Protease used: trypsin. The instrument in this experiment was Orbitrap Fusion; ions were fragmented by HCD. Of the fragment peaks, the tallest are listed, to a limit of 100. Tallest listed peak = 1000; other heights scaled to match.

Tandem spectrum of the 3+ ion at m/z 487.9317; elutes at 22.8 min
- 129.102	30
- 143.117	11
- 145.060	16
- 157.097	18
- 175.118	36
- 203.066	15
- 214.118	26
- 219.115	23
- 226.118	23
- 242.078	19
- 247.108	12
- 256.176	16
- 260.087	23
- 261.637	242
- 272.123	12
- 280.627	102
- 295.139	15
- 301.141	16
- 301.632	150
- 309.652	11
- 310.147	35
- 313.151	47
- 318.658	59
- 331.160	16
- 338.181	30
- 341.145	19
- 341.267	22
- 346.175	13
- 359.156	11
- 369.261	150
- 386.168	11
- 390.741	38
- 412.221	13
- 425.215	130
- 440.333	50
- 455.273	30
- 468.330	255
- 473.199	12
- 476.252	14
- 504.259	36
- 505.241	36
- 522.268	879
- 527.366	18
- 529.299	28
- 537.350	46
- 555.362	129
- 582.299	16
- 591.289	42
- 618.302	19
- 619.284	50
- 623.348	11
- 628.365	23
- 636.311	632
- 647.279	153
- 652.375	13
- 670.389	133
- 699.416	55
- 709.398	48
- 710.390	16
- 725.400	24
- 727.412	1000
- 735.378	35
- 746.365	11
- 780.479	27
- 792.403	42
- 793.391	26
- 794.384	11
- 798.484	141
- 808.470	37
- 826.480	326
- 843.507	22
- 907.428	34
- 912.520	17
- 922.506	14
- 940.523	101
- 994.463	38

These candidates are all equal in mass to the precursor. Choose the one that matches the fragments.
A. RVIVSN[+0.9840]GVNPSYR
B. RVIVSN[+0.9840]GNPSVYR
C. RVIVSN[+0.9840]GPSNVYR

A fits best. The b and y ion matches total 19 for A, 12 for B and 12 for C.

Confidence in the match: 0.99
Fragment ions:
mz,ion
175.12,y1
338.18,y2
425.22,y3
522.27,y4
261.64,y4²⁺
636.31,y5
318.66,y5²⁺
735.38,y6
792.40,y7
907.43,y8
994.46,y9
256.18,b2
369.26,b3
468.33,b4
555.36,b5
670.39,b6
727.41,b7
826.48,b8
940.52,b9
504.26,y4-H2O
505.24,y4-NH3
618.30,y5-H2O
619.28,y5-NH3
309.65,y5-H2O²⁺
310.15,y5-NH3²⁺
537.35,b5-H2O
652.38,b6-H2O
709.40,b7-H2O
710.39,b7-NH3
808.47,b8-H2O
922.51,b9-H2O
341.27,a3
440.33,a4
527.37,a5
699.42,a7
798.48,a8
129.10,internal GV-CO
157.10,internal GV
203.07,internal SN[+0.9840]
214.12,internal VN
242.08,internal SN[+0.9840]G-H2O
260.09,internal SN[+0.9840]G
272.12,internal N[+0.9840]GV
359.16,internal VSN[+0.9840]G
386.17,internal N[+0.9840]GVN